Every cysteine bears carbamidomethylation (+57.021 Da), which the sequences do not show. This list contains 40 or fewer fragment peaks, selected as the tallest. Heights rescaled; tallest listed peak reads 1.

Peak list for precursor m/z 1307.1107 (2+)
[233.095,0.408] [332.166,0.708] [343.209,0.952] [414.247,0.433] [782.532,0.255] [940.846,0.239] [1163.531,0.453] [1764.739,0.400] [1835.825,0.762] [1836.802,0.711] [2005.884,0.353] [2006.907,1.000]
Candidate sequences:
- TMVYLGLADEEEVYEEEAQAPAR	0.90
Mods: none
Formula: C113H173N27O42S
Monoisotopic mass: 2612.1952 Da
Precursor mass error: +4.5 ppm
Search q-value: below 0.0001
Neutral mass: 2612.207 Da
Order not shown by the fragments: T1-M2, Y4-L5, G6-L7, D9-V13, Y14-Q19, P21-R23
Peak identities:
233.095 → b2
332.166 → b3
343.209 → y3
414.247 → y4
1163.531 → y10
1764.739 → y15
1835.825 → y16
2005.884 → y18

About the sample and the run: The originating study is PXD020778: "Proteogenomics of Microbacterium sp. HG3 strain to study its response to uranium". Source species: Microbacterium sp. Recorded for this sample: strain: HG3. The digesting enzyme was trypsin. Instrument for these spectra: Q Exactive HF.